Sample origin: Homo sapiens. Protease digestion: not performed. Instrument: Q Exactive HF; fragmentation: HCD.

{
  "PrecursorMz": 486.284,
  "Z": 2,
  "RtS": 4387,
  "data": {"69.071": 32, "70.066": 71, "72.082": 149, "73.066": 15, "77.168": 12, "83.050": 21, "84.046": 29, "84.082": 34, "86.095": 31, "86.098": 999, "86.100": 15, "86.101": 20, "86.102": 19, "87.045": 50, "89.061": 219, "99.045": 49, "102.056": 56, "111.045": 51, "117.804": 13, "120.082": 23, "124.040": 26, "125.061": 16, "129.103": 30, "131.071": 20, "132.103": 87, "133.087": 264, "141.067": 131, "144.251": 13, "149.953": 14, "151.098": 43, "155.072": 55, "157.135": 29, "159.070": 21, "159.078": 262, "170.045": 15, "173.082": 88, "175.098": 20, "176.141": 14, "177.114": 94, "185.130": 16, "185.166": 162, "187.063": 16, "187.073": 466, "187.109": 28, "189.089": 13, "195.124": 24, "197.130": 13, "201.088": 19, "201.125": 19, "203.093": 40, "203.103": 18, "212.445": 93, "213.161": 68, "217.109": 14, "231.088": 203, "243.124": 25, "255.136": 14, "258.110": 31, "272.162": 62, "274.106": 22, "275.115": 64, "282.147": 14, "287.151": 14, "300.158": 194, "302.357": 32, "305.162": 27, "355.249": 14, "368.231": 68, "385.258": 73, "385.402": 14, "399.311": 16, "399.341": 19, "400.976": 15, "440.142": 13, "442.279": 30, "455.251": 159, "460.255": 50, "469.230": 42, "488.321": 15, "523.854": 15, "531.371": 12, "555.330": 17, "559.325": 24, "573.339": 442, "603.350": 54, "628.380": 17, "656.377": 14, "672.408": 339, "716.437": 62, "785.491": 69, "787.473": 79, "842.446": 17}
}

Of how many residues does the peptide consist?
The peptide is 9 residues long.

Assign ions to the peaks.
132.10 (y1), 385.26 (y3), 573.34 (y5), 672.41 (y6), 785.49 (y7), 187.07 (b2), 300.16 (b3), 368.23 (y3-NH3), 555.33 (y5-H2O), 282.15 (b3-H2O), 159.08 (a2), 272.16 (a3), 185.17 (internal IV-CO), 187.11 (internal VS), 189.09 (internal ST), 213.16 (internal IV), 70.07 (Imm-P), 72.08 (Imm-V), 84.05 (Imm-E-H2O), 86.10 (Imm-L/I), 102.06 (Imm-E)

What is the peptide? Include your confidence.
GEIVSTPRL
Confidence: confident, 98%

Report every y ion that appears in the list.
y1, y3, y5, y6 and y7.

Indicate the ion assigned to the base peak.
m/z 86.098 is identified as Imm-L/I, representing the immonium ion of leucine or isoleucine.

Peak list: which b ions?
b2 and b3.

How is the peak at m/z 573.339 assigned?
The peak at m/z 573.339 comes from y5, that is, the last 5 residues (STPRL), charge 1+.